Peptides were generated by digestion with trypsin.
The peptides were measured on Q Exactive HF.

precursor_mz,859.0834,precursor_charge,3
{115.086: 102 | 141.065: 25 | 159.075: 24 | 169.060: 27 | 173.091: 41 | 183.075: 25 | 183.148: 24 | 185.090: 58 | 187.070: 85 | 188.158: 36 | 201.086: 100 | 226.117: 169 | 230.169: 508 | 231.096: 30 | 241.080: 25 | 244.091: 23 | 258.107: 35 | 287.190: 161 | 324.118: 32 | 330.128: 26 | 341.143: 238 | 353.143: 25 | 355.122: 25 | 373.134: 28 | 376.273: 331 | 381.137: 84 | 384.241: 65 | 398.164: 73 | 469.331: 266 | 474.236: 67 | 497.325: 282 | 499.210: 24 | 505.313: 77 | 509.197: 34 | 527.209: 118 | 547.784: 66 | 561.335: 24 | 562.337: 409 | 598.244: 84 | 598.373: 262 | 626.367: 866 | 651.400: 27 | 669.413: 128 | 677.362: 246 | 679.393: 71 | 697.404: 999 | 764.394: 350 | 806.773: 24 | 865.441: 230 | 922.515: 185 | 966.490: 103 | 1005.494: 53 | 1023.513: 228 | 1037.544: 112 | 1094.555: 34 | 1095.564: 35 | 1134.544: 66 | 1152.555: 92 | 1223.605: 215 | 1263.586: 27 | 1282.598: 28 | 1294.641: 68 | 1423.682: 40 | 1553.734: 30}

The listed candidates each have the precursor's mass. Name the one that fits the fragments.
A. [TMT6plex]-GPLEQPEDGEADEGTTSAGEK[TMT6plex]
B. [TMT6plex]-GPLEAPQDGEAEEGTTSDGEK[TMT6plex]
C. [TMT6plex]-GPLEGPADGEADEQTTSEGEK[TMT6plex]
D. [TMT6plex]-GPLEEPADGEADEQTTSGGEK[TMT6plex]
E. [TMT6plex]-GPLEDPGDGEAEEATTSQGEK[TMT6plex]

B. The matched b and y ions number 13 for A, 20 for B, 11 for C, 8 for D and 7 for E.

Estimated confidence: near certain, 99%
Assignments: {"697.404": "b5", "626.367": "b4", "230.169": "whole tag", "562.337": "y3", "764.394": "y5", "376.273": "y1", "497.325": "b3", "469.331": "a3", "598.373": "a4", "677.362": "y4", "341.143": "internal-PQD", "865.441": "y6", "1023.513": "y8", "1223.605": "b10", "922.515": "b7", "226.117": "internal-PQ", "287.190": "b1", "669.413": "a5", "527.209": "internal-PQDGE", "1037.544": "b8", "966.490": "y7", "201.086": "internal-EA", "1152.555": "y9", "187.070": "internal-GE", "598.244": "internal-PQDGEA", "505.313": "y2", "398.164": "internal-PQDG", "679.393": "b5-H2O", "1294.641": "b11", "1134.544": "y9-H2O", "384.241": "b2", "1005.494": "y8-H2O", "173.091": "internal-EA-CO", "1423.682": "b12", "1095.564": "b9 iso1", "258.107": "internal-GEA", "1094.555": "b9", "373.134": "internal-DGEA", "1263.586": "y10-H2O", "169.060": "internal-GE-H2O", "330.128": "internal-EAE", "141.065": "internal-GT-H2O", "183.075": "internal-EA-H2O", "159.075": "internal-GT", "244.091": "internal-QD"}